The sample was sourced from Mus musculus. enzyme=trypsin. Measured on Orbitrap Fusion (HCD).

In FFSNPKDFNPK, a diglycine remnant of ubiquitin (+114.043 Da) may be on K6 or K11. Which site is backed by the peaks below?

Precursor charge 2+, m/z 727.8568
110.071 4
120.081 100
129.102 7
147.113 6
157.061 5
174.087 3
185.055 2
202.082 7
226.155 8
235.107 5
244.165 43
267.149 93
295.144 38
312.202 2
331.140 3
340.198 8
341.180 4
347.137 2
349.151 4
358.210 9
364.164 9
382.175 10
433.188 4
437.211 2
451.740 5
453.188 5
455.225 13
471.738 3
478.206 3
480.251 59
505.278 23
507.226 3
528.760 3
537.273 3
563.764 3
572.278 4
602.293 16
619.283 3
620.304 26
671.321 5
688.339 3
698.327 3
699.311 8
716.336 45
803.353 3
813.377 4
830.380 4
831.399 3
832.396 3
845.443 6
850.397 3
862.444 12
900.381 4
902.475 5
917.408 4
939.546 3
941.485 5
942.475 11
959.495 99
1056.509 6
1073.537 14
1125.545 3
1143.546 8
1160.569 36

There is a fit between y2 at 244.165, y4 at 505.278 and y5 at 620.304 and K6, and none between y2 at 244.165, y4 at 505.278 and y5 at 620.304 and K11. So it is K6: FFSNPK[GG]DFNPK.

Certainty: very strong
Annotated peaks: y1 = 147.113, y2 = 244.165, y3 = 358.210, y4 = 505.278, y5 = 620.304, y6 = 862.444, y7 = 959.495, y7++ = 480.251, y8 = 1073.537, y8++ = 537.273, y9 = 1160.569, b2 = 295.144, b3 = 382.175, y1-H2O = 129.102, y2-H2O = 226.155, y3-H2O = 340.198, y3-NH3 = 341.180, y5-H2O = 602.293, y7-H2O = 941.485, y7-NH3 = 942.475, y7-NH3++ = 471.738, y8-NH3 = 1056.509, y8-NH3++ = 528.760, y9-NH3 = 1143.546, y9-NH3++ = 572.278, b3-H2O = 364.164, b4-H2O = 478.206, a2 = 267.149, int. SN-CO = 174.087, int. SN = 202.082, int. FS = 235.107, int. FSN-H2O = 331.140, int. FSN = 349.151, int. PK[GG]D = 455.225, int. K[GG]DFN = 619.283, int. PK[GG]DFN = 716.336, Imm-F = 120.081